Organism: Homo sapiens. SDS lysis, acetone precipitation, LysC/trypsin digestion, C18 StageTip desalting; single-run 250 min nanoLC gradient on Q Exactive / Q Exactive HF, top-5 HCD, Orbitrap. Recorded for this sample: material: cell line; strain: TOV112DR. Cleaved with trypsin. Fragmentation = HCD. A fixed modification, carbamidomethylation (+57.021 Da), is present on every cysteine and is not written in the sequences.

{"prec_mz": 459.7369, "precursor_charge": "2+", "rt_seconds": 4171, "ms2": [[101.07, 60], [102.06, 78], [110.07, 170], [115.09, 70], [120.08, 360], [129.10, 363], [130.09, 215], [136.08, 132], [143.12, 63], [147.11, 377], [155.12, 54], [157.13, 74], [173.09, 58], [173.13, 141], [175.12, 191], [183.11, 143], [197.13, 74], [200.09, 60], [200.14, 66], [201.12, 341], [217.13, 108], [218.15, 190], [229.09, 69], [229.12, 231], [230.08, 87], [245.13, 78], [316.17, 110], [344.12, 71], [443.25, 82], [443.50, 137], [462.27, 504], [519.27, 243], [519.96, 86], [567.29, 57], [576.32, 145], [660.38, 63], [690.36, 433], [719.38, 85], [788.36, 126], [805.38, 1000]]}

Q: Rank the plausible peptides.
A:
#1 IDNNPFAK: 99%

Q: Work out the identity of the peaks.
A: imm. F at 120.08, y1-H2O+ at 129.10, y1-NH3+ at 130.09, y1+ at 147.11, y2-H2O+ at 200.14, a2+ at 201.12, PF-CO internal at 217.13, y2+ at 218.15, NN internal at 229.09, b2+ at 229.12, DN internal at 230.08, PF internal at 245.13, PFA internal at 316.17, DNN internal at 344.12, y4+ at 462.27, y5+ at 576.32, y6+ at 690.36, y7-NH3+ at 788.36, y7+ at 805.38

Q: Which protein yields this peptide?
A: T-box transcription factor TBX3 (TBX3, O15119), residues 294 to 301 (not unique: other genes encoding it, 2).

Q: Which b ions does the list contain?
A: b2.

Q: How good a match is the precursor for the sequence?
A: The m/z should be 459.7376 in theory, so the error is -1.6 ppm.

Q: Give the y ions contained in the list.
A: y1, y2, y4, y5, y6 and y7.